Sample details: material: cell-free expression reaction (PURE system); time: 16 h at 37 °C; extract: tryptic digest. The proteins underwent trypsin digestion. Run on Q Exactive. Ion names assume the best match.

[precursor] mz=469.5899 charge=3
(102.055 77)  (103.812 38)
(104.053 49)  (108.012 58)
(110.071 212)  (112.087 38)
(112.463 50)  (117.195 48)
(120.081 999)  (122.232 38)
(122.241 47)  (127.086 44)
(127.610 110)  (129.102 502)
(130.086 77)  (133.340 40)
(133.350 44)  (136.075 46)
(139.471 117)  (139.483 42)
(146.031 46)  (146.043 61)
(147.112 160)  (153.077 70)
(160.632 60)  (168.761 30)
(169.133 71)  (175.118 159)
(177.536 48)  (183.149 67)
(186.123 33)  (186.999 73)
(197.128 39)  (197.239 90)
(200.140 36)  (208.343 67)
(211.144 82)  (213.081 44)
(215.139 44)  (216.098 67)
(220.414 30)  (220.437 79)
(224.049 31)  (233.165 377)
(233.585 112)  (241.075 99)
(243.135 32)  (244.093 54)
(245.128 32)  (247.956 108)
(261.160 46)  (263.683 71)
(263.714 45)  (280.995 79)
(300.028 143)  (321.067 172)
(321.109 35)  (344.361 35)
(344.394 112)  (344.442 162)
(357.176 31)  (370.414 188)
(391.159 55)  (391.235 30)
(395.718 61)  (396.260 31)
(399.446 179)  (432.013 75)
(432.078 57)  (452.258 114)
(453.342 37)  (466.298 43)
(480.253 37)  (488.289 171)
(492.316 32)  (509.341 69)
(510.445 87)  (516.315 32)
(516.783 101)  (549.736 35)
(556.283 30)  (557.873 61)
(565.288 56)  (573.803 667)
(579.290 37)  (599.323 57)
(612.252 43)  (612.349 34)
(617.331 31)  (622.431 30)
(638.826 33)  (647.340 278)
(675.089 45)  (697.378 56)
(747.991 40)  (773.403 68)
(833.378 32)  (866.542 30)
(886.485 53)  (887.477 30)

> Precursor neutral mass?
1405.748 Da, the result of (m/z minus 1.00728) times 3.

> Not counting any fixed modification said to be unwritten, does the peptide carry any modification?
No modifications to list.

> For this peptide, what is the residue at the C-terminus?
Arginine, written R.

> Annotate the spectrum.
175.118 → y1
480.253 → y4
395.718 → y7(2+)
452.258 → y8(2+)
516.783 → y9(2+)
573.803 → y10(2+)
647.340 → y11(2+)
261.160 → b2
617.331 → b5
245.128 → y2-NH3
773.403 → y7-NH3
886.485 → y8-NH3
565.288 → y10-NH3(2+)
638.826 → y11-NH3(2+)
599.323 → b5-H2O
233.165 → a2
357.176 → NEL internal
391.159 → FNE internal
102.055 → imm. E
112.087 → imm. R-NH3
120.081 → imm. F

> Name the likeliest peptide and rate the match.
LFNELGPRFASR
Reliability: secure, 99%
Alternative assignments: -

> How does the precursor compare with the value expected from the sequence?
Expected m/z 469.5895; deviation +0.9 ppm.